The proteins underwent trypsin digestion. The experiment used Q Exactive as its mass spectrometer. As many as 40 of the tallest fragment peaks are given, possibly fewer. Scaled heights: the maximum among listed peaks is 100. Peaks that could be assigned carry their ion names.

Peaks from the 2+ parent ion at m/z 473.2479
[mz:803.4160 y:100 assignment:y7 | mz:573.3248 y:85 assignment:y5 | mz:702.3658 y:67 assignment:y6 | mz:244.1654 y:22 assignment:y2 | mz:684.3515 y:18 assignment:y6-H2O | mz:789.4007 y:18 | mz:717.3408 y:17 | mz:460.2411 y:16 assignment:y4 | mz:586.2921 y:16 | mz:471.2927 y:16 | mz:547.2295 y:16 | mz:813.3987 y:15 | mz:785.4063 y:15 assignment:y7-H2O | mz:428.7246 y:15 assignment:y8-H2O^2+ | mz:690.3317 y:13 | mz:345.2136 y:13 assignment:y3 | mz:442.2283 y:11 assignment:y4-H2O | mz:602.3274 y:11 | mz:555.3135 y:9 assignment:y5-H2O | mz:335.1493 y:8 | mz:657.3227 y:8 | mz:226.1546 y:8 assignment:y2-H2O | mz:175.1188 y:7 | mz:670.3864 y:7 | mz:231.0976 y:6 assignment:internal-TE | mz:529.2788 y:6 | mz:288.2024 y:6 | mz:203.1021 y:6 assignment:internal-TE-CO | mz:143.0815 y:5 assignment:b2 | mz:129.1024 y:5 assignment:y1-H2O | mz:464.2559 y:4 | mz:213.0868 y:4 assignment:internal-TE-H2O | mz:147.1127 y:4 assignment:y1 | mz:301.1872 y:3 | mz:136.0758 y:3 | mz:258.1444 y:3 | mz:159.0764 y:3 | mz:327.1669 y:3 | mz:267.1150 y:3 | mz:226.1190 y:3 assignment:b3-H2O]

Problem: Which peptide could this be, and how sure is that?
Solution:
#1 AATELDTPK 99%

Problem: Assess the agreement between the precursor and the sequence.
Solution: Calculation gives m/z 473.2480, hence an error of -0.2 ppm.

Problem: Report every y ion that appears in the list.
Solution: y1, y2, y3, y4, y5, y6 and y7.